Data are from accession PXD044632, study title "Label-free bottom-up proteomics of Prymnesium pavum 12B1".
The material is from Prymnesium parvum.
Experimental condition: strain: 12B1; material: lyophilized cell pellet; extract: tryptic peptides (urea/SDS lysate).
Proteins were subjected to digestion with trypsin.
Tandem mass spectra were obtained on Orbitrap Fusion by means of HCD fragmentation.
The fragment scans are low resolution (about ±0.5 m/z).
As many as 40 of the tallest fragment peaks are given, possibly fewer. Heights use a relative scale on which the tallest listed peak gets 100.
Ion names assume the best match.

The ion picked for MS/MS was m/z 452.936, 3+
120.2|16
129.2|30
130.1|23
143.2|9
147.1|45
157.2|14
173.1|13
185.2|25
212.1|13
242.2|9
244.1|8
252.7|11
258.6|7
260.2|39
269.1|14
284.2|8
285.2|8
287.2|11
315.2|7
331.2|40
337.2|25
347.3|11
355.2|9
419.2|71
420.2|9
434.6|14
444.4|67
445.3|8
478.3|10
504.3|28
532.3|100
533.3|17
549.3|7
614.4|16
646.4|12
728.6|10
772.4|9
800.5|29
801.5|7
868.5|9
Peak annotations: 147.1 is y1 | 260.2 is y2 | 331.2 is y3 | 444.4 is y4 | 614.4 is y6 | 728.6 is y7 | 419.2 is b3 | 532.3 is b4 | 315.2 is b5²⁺ | 800.5 is b7 | 549.3 is b10²⁺ | 129.2 is y1-H2O | 242.2 is y2-H2O | 287.2 is b2-NH3 | 504.3 is a4 | 120.2 is immonium F | 420.2 is b3 13C | 445.3 is y4 13C | 533.3 is b4 13C | 801.5 is b7 13C
Sequence: FRDLPNGILALK
Confidence: 99%
Calculated mass: 1355.7925 Da; Explained intensity: 69%; Backbone bonds with an ion: 9 of 11; Protein match: Light harvesting protein (AB1Y20_006543, A0AB34J0Z7); Species: Prymnesium parvum; Residues the ladder does not order: F1-D3